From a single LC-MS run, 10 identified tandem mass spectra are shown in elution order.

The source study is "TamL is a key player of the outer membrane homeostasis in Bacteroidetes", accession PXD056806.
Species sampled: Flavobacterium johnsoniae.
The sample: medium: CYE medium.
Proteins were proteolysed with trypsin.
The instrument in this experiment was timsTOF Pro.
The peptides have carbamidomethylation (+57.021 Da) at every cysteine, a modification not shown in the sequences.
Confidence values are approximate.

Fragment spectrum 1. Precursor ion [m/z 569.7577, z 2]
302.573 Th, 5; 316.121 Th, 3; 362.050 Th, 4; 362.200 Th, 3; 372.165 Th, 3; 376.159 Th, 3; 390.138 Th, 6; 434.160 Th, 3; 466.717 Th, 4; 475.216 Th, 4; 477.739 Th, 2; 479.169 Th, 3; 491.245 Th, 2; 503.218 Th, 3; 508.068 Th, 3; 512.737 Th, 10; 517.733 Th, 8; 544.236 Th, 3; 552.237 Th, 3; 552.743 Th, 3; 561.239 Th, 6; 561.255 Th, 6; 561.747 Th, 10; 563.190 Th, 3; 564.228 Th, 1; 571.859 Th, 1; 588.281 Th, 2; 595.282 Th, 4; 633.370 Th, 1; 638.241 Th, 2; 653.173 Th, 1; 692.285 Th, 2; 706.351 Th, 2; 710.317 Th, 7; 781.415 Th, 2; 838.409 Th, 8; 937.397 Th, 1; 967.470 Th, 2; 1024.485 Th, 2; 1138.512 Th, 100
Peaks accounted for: 595.282 y5, 710.317 y6 +D, 838.409 y7 +K, 1024.485 y9 +GE, 512.737 y9++, 544.236 b5, 475.216 y8-H2O++, 561.239 p-NH3++, 1138.512 p
Interpretation: NGEKDSEFGR
Probability correct: 0.90

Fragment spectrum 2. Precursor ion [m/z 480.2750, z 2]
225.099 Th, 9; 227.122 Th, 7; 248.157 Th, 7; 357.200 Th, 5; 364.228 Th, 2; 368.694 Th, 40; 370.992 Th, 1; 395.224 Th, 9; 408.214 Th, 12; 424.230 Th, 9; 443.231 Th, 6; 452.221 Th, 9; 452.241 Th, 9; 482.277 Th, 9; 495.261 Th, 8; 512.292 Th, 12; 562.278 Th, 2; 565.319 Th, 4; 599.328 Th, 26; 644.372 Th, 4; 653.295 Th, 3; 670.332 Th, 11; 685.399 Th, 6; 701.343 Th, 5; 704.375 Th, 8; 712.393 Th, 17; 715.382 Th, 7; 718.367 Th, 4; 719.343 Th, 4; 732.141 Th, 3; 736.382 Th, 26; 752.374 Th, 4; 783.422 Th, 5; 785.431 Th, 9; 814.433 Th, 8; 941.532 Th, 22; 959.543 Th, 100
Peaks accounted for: 248.157 y2 +TK, 395.224 y3 +F, 452.241 b4, 565.319 b5 +L, 712.393 b6 +F, 959.543 p
Interpretation: TRGHLFTK
Probability correct: 0.90

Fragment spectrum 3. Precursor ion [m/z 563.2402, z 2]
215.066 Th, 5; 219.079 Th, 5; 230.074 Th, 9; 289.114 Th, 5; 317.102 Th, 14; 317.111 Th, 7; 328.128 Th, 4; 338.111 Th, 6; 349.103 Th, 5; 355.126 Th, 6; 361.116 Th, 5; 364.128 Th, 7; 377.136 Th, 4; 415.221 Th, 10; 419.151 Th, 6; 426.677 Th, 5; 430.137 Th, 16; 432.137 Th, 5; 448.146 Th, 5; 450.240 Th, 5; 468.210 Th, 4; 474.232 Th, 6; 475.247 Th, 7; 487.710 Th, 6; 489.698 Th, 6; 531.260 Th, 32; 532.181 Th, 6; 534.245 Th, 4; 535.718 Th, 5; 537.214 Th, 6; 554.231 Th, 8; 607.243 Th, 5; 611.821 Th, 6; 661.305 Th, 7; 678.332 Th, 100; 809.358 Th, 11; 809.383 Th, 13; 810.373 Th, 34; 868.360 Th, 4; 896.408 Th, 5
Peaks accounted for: 531.260 y5, 678.332 y6 +F, 809.383 y7 +M, 896.408 y8 +S, 230.074 b3 +DGG, 317.111 b4 +S, 448.146 b5 +M, 661.305 y6-NH3, 468.210 y9-H2O++, 430.137 b5-H2O, 289.114 a4, 554.231 p-H2O++, 219.079 int. SM
Interpretation: DGGSMFGANNR
Probability correct: 0.90

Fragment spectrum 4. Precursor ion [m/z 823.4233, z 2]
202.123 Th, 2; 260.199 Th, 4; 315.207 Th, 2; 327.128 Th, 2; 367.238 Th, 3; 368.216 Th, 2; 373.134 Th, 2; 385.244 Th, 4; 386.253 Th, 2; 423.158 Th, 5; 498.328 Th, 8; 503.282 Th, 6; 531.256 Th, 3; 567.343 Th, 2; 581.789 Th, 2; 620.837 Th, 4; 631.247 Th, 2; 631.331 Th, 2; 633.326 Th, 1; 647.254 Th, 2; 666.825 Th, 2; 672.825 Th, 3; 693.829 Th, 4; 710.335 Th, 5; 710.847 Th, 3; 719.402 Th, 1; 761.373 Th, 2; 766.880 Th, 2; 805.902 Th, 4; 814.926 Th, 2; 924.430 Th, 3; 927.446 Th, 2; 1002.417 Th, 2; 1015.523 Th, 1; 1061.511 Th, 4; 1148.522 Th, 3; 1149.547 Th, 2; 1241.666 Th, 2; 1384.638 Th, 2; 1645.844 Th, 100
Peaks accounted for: 260.199 y2 +LK, 503.282 y4 +NE, 761.373 y6 +EE, 924.430 y7 +Y, 1148.522 y9 +SH, 666.825 y11++ +AI, 710.335 y12++ +S, 766.880 y13++ +I, 385.244 b4, 498.328 b5 +I, 693.829 b12++, 367.238 b4-H2O, 1645.844 p, 373.134 int. EEN
Interpretation: IISAISHYEENELK
Probability correct: 0.99

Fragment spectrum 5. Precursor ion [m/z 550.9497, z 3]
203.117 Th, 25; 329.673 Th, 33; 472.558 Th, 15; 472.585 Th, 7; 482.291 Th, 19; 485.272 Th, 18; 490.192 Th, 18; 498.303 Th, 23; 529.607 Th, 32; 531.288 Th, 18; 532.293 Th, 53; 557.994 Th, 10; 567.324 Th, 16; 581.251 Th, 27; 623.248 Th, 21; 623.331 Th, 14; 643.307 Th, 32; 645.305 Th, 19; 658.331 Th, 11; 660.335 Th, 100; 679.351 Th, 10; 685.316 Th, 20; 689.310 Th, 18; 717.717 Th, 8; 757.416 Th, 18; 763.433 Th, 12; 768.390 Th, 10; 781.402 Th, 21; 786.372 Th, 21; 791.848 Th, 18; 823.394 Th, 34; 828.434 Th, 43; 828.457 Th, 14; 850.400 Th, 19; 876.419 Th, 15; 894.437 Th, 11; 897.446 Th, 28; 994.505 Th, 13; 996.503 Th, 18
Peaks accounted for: 531.288 y4, 660.335 y5 +E, 823.394 y6 +Y, 894.437 y7 +A, 498.303 b5, 658.331 b6 +C, 329.673 b6++, 757.416 b7 +V, 828.434 b8 +A, 643.307 y5-NH3, 876.419 y7-H2O
Interpretation: KANAICVAYENLER
Probability correct: 0.90

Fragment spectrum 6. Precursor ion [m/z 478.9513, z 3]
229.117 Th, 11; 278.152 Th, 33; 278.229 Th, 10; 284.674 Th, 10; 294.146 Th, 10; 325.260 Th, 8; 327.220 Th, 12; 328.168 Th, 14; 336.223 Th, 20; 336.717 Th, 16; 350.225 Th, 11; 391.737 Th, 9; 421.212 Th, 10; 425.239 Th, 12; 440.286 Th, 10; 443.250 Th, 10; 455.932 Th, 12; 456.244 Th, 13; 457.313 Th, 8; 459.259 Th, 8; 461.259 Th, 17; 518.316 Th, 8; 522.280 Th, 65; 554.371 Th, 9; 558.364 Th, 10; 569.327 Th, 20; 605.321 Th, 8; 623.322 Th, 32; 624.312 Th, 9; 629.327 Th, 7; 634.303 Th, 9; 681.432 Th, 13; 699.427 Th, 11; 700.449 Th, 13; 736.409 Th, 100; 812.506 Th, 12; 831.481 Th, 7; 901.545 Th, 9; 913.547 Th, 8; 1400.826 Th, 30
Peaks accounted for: 278.152 y2 +MK, 522.280 y4 +PF, 623.322 y5 +T, 736.409 y6 +I, 699.427 b6, 350.225 b6++, 605.321 y5-H2O, 831.481 y7-H2O, 569.327 b5-NH3, 284.674 b5-H2O++, 681.432 b6-H2O, 229.117 int. DL, 443.250 int. DLTI, 459.259 int. ITPF
Interpretation: KKDLTIITPFMK
Probability correct: 0.90

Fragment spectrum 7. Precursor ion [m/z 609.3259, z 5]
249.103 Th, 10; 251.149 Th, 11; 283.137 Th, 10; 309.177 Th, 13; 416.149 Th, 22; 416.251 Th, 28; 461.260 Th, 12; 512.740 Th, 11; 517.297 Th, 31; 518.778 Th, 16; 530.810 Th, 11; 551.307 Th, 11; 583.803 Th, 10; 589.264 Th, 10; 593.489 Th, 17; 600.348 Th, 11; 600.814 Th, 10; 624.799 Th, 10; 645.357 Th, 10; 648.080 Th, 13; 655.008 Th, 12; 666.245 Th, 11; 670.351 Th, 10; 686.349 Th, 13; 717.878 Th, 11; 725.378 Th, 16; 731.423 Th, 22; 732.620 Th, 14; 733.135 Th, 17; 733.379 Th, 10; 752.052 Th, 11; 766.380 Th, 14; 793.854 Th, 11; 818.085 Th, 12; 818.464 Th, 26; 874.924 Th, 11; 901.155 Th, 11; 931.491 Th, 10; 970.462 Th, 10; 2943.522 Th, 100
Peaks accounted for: 416.251 y4, 517.297 y5 +T, 731.423 y7 +TL, 818.464 y8 +S, 530.810 y10++ +NK, 670.351 y18+++, 2943.522 y27, 931.491 y17-H2O++
Interpretation: VGEGIHLTLNENSVRFDTNKSTLTPTAK
Probability correct: 0.90

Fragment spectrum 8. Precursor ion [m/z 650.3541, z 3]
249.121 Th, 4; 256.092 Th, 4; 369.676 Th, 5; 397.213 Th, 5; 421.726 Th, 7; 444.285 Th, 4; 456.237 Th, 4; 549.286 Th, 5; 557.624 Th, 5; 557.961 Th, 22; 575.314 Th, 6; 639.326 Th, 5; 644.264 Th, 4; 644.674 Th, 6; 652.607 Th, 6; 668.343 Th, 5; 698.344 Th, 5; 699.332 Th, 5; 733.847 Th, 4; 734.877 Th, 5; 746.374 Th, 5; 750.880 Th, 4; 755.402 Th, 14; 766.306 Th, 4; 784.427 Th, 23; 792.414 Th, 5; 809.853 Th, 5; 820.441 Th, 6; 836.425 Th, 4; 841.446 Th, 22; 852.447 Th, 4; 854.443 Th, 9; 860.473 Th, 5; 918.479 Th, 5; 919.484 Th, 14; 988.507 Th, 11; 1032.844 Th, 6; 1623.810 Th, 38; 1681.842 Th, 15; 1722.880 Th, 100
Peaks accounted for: 784.427 y6, 841.446 y7 +G, 988.507 y8 +F, 1623.810 y13, 1722.880 y14 +V, 918.479 y15++ +L, 860.473 b7, 820.441 b14++, 746.374 y12-NH3++, 644.674 p-NH3+++
Interpretation: LLVDYKQTFGPYLTYK
Probability correct: 0.99

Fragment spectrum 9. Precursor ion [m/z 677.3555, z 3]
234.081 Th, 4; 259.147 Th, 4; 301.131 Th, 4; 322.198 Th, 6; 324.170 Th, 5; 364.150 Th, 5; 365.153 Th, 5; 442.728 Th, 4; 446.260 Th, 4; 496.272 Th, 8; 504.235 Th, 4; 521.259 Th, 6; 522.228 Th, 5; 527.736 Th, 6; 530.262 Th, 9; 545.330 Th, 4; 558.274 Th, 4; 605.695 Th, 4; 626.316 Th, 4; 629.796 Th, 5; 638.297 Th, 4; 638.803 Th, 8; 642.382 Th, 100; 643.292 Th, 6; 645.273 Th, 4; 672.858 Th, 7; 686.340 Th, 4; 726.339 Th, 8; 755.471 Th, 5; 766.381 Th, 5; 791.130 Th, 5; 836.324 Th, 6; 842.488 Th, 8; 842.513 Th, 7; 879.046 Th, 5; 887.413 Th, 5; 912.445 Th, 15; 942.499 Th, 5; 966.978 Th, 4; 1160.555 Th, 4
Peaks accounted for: 446.260 y4, 545.330 y5 +V, 642.382 y6 +P, 755.471 y7 +I, 912.445 b8, 530.262 b9++ +F, 638.297 b11++ +ES, 521.259 b9-H2O++, 364.150 int. FES
Interpretation: VSTKEYGFFESIPVGLEK
Probability correct: 0.90

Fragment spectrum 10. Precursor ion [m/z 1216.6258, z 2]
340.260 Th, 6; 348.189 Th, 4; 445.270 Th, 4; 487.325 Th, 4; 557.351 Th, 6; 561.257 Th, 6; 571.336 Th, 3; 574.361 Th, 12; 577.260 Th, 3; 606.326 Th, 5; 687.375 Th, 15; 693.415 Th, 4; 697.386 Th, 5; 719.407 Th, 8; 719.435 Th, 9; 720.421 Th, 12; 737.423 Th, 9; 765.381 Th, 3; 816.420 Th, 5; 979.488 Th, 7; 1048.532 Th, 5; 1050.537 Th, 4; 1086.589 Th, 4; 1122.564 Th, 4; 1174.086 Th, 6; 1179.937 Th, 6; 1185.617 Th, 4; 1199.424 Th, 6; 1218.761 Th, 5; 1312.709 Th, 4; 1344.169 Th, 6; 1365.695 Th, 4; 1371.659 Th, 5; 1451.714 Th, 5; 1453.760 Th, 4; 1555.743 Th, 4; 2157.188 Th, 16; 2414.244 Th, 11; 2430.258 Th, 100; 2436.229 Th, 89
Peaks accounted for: 687.375 y6, 816.420 y7 +E, 979.488 y8 +Y, 1050.537 y9 +A, 340.260 b3 +III, 487.325 b4 +F, 574.361 b5 +S, 737.423 b6 +Y, 1453.760 b13, 719.407 b6-H2O, 1365.695 b12-NH3
Interpretation: IIIFSYPTQTFAAYENGELVR
Probability correct: 0.90